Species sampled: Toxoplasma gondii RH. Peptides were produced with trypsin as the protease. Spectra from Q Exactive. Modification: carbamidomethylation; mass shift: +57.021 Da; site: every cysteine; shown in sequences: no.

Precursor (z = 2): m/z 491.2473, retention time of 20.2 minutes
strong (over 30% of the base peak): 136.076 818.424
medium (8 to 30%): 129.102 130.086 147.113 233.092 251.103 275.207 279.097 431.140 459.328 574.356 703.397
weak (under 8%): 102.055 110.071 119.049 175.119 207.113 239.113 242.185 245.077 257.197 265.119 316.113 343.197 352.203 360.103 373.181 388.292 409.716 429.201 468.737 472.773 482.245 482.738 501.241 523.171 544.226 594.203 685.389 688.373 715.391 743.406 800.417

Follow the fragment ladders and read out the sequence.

For the precursor at m/z 491.2473 in charge state 2+, the neutral mass is 980.480 Da.

y ions, from the C-terminus, starting at water plus a proton (19.018):
y1 147.113: +128.095 = K
y2 275.207: +128.094 = K
y3 388.292: +113.085 = L/I
y4 459.328: +71.036 = A
y5 574.356: +115.028 = D
y6 703.397: +129.041 = E
y7 818.424: +115.027 = D
Last y ion to whole peptide (MH+): 163.06 = Y

Reading from the N-terminal end, the b series starts at a proton (1.007):
b2 279.097: +278.090 = a mass that would fit D + Y, or F + M, or M + M(+15.99)
b4 523.171: +244.074 = a mass that would fit D + E, or M(+15.99) + P
b5 594.203: +71.032 = A
Delta (MH+ - H2O - last b): 369.27 = an unresolved gap

Peptide match YDEDAIKK; calc. mass 980.481 Da. These steps cannot tell L from I.

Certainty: confident
Peak assignments:
Y immonium 136.08
y7+ 818.42
y6+ 703.40
b2+ 279.10
y1-H2O+ 129.10
a2+ 251.10
y2+ 275.21
y1+ 147.11
y5+ 574.36
int DEDA 431.14
y4+ 459.33
y1-NH3+ 130.09
p-NH3++ 482.74
y6-H2O+ 685.39
int EDA 316.11
y7-H2O+ 800.42
int DE 245.08
y6-H2O++ 343.20
int DED 360.10
y3+ 388.29
p-H2O++ 482.25
y7++ 409.72
int IK 242.19
y2-H2O+ 257.20
b5+ 594.20
y6++ 352.20
E immonium 102.06
int EDAI 429.20
b4+ 523.17